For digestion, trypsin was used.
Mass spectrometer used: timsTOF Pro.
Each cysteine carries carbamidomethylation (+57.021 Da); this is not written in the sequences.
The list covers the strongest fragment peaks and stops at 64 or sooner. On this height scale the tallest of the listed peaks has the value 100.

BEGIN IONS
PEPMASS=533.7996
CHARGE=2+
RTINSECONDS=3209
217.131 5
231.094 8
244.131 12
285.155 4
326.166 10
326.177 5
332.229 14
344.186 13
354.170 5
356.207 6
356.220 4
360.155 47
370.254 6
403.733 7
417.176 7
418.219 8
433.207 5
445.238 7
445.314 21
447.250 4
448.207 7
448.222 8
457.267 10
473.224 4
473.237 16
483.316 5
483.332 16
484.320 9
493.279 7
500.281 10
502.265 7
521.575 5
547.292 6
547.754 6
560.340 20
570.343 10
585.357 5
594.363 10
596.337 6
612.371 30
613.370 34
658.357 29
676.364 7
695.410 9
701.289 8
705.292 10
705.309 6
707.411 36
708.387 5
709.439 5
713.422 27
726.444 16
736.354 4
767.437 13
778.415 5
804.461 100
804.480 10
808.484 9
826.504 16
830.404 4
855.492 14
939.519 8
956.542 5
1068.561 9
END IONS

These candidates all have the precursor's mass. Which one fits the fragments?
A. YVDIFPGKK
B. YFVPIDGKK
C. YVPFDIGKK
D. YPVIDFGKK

C, namely YVPFDIGKK. Count of matched b and y ions: 2 for A, 3 for B, 5 for C and 2 for D.

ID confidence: 99%
Peak assignments: y3 = 332.229; int PFD = 360.155; int FDIG = 433.207; y4 = 445.314; int PFDI = 473.237; y5 = 560.340; int PFDIGK = 658.357; y6 = 707.411; y7 = 804.461